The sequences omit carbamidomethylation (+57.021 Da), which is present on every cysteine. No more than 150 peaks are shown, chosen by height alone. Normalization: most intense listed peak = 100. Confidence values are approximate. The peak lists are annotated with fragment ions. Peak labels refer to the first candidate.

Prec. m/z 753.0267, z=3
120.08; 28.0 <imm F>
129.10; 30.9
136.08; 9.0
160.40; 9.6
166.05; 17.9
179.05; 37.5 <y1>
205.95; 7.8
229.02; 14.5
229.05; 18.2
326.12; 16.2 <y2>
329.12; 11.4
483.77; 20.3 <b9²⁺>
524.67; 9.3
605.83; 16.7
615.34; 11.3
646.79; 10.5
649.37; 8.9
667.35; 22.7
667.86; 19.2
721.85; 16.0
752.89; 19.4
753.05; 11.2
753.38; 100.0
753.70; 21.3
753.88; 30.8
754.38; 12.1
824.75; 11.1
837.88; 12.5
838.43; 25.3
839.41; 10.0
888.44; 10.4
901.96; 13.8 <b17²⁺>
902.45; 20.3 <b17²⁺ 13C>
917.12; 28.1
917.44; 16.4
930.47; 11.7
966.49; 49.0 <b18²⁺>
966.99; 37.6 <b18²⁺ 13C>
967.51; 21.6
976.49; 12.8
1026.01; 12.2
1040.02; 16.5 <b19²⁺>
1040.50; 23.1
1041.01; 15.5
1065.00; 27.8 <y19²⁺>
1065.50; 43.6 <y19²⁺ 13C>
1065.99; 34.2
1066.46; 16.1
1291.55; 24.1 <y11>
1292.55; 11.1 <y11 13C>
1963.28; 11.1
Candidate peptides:
* KPGDRVAIEPGAPRENDEFC (confidence 90%)
Mods: only the fixed ones
Formula: C95H149N29O33S
Theoretical neutral mass: 2256.0593 Da
Error: -0.5 ppm
Share of listed intensity explained: 33%
From protein: Sorbitol dehydrogenase (SORD, Q00796)
Taxon: Homo sapiens
Neutral mass: 2256.058 Da
Stretches of unproven order: P2-E9, P10-D17

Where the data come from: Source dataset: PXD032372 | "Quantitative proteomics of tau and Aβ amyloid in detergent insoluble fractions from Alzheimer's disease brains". The material is from Homo sapiens. Sample conditions: material: frontal cortex; clinical group: Alzheimer's disease. The proteins were cleaved with Lys-N. Fragmentation: HCD; instrument: Orbitrap Eclipse.